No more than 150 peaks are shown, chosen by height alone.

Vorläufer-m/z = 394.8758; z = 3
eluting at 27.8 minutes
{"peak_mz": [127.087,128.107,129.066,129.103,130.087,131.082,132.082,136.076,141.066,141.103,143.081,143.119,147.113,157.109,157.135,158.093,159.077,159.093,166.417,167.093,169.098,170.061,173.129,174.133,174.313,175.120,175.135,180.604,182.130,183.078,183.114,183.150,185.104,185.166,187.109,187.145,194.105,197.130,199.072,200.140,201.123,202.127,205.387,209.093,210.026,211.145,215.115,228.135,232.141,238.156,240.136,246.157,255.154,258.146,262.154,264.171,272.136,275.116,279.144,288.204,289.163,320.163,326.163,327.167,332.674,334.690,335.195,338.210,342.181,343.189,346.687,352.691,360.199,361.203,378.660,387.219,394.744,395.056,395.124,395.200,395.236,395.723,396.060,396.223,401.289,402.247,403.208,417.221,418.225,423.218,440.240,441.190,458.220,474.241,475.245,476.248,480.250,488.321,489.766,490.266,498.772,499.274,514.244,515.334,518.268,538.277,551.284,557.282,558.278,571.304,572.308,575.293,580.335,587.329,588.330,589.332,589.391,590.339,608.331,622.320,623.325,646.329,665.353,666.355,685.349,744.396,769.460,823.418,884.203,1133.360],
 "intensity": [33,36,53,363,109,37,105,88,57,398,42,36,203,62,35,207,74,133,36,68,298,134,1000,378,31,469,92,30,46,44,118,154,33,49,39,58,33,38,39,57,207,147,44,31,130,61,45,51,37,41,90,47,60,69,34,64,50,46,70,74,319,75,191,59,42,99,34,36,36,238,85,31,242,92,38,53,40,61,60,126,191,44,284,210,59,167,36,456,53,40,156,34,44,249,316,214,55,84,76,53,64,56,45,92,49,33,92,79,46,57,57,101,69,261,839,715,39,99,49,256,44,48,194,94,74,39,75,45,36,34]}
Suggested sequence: WRPPAGTGAGGR (very high)
Modified residues: none | Monoisotopic mass: 1181.6054 Da | Precursor mass error: +0.2 ppm | Bond coverage: 11 of 11 | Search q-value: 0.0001 | Source protein: hexokinase (CHLRE_02g117500v5, A8JGU7) | Position in protein: 269-280 | Observed mass: 1181.606 Da
Peak labels:
m/z 175.120: y1 +R
m/z 232.141: y2 +G
m/z 289.163: y3 +G
m/z 360.199: y4 +A
m/z 180.604: y4++
m/z 417.221: y5 +G
m/z 518.268: y6 +T
m/z 575.293: y7 +G
m/z 646.329: y8 +A
m/z 498.772: y11++ +RPP
m/z 343.189: b2 +WR
m/z 440.240: b3 +P
m/z 608.331: b5 +PA
m/z 665.353: b6 +G
m/z 823.418: b8 +TG
m/z 157.109: y1-H2O
m/z 158.093: y1-NH3
m/z 215.115: y2-NH3
m/z 272.136: y3-NH3
m/z 557.282: y7-H2O
m/z 279.144: y7-H2O++
m/z 489.766: y11-H2O++
m/z 326.163: b2-NH3
m/z 423.218: b3-NH3
m/z 403.208: b8-H2O++
m/z 580.335: a5
m/z 327.167: internal-PAGT
m/z 159.093: imm W
m/z 361.203: y4 isotope
m/z 418.225: y5 isotope
m/z 490.266: y11-H2O++ isotope
m/z 499.274: y11++ isotope
m/z 666.355: b6 isotope

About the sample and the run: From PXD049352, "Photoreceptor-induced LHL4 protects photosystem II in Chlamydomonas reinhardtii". The sample under study is from Chlamydomonas reinhardtii. Digestion was done with trypsin. The experiment used Orbitrap Exploris 480 as its mass spectrometer.